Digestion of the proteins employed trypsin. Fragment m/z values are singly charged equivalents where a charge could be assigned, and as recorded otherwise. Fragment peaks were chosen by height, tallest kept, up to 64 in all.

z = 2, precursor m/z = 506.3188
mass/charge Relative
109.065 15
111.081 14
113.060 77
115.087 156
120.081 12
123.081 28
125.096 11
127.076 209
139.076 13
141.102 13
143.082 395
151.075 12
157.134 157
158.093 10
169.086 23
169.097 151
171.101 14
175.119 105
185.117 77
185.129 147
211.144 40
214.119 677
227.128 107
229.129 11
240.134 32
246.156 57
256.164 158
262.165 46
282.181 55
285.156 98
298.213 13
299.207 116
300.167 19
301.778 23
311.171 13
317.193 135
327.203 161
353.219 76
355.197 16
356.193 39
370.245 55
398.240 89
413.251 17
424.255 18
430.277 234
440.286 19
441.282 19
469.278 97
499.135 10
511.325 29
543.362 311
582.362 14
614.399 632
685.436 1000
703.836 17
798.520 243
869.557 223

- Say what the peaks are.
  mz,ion
115.09,a2
143.08,b2
157.13,internal AL-CO
158.09,y1-NH3
175.12,y1
185.13,internal AL
214.12,b3
229.13,y2-NH3
246.16,y2
256.16,internal AAL
298.21,internal AIL
299.21,a4
300.17,y3-NH3
317.19,y3
327.20,b4
370.25,a5
398.24,b5
413.25,y4-NH3
430.28,y4
441.28,a6
469.28,b6
543.36,y5
582.36,b7
614.40,y6
685.44,y7
798.52,y8
869.56,y9

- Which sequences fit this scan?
  AAALAAILAAR (prob. 0.99)

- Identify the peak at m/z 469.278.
  The ion at m/z 469.278 is b6, corresponding to the first 6 residues (AAALAA), charge 1+.

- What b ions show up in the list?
  b2, b3, b4, b5, b6 and b7.